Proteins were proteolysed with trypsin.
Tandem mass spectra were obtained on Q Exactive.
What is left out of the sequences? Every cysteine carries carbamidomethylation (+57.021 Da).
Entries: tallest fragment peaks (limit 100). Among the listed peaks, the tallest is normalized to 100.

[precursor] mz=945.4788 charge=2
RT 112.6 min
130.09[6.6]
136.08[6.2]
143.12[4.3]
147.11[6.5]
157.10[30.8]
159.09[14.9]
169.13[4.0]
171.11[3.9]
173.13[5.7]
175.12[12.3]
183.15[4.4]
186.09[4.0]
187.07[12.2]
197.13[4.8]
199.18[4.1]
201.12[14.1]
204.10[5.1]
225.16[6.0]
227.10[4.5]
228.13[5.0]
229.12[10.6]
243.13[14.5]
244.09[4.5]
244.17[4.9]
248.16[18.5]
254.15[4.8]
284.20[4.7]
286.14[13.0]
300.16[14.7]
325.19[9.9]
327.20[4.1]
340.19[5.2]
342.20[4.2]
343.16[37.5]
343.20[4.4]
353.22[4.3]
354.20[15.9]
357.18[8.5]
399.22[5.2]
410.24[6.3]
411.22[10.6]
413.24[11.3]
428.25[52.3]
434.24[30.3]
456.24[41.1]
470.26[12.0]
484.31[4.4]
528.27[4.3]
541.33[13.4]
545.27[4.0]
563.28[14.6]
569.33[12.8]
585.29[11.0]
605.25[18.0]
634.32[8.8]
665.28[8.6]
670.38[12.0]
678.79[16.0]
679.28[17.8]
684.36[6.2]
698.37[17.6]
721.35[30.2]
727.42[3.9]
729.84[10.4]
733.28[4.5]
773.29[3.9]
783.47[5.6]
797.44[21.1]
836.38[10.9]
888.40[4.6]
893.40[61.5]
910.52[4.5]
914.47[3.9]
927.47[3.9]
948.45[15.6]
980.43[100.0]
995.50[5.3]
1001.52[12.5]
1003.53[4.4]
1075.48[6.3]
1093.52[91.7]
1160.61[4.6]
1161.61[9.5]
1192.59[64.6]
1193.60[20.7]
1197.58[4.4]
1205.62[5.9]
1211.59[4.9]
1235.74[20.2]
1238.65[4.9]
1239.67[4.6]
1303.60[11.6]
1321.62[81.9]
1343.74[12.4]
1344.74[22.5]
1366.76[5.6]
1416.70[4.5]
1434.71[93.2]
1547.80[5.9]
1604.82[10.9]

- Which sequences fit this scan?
  GVEGIIEVLSGDSAEWTK - 0.99

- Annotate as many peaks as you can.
  y(1)-NH3: 130.09
internal GI-CO: 143.12
y(1): 147.11
b(2): 157.10
imm. W: 159.09
internal GI: 171.11
internal LS-CO: 173.13
internal EG: 187.07
internal LS: 201.12
internal VE: 229.12
internal IE: 243.13
y(2): 248.16
internal GII: 284.20
b(3): 286.14
internal EGI: 300.16
internal IEV: 342.20
b(4): 343.16
internal VEGI: 399.22
internal EGII: 413.24
a(5): 428.25
y(3): 434.24
b(5): 456.24
a(6): 541.33
y(4)-H2O: 545.27
y(4): 563.28
b(6): 569.33
y(5): 634.32
a(7): 670.38
b(7): 698.37
y(6): 721.35
b(8): 797.44
y(7): 836.38
y(8): 893.40
b(9): 910.52
y(9): 980.43
y(10): 1093.52
y(11): 1192.59
y(12): 1321.62
y(13)-H2O: 1416.70
y(13): 1434.71
y(14): 1547.80
y(15): 1604.82

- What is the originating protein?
  TPM domain-containing protein (F7D13_13380, A0ABX6ENE2, Methylocystis rosea), residues 149 to 166 (not unique: other genes encoding it, 1).

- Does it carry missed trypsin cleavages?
  There are none.

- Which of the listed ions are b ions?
  b2, b3, b4, b5, b6, b7, b8 and b9.